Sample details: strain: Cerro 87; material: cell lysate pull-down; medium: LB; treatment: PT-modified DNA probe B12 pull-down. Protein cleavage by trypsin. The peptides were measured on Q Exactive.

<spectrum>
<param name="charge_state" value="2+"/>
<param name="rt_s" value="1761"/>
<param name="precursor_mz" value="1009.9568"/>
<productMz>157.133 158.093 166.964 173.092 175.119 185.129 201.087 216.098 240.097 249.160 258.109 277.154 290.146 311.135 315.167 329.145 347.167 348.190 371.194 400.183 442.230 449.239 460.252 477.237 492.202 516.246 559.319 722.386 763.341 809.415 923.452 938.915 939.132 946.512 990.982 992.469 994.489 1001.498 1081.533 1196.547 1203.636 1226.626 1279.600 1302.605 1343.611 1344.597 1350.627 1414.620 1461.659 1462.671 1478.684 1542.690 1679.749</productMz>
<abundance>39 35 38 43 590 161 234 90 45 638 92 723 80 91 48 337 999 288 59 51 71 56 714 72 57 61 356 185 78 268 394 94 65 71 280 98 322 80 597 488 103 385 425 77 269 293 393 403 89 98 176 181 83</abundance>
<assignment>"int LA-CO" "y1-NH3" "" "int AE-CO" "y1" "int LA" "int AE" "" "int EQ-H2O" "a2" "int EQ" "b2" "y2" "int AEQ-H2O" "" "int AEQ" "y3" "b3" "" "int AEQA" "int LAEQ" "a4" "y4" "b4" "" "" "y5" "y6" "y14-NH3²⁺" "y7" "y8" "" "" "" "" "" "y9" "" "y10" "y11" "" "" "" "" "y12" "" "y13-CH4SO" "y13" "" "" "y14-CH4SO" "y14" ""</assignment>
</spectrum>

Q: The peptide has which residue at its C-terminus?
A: R = arginine.

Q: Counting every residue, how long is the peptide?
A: Peptide length = 18 residues.

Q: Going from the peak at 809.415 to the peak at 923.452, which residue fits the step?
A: The gap is 114.037, which matches asparagine (N), residue mass 114.043.

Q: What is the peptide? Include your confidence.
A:
  YLAEQAM(+15.99)DSANSYVIGDR	0.99

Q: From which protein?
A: Histidine biosynthesis bifunctional protein HisB (hisB, P10368, Salmonella typhimurium), residues 114 to 131; the same sequence is also encoded elsewhere (other genes: 2).

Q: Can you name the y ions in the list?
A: y1, y2, y3, y4, y5, y6, y7, y8, y9, y10, y11, y12, y13 and y14.

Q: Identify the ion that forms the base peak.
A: m/z 347.167: y3, the last 3 residues (GDR), charge 1+.

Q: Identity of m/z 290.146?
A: m/z 290.146: y2, the last 2 residues (DR), charge 1+.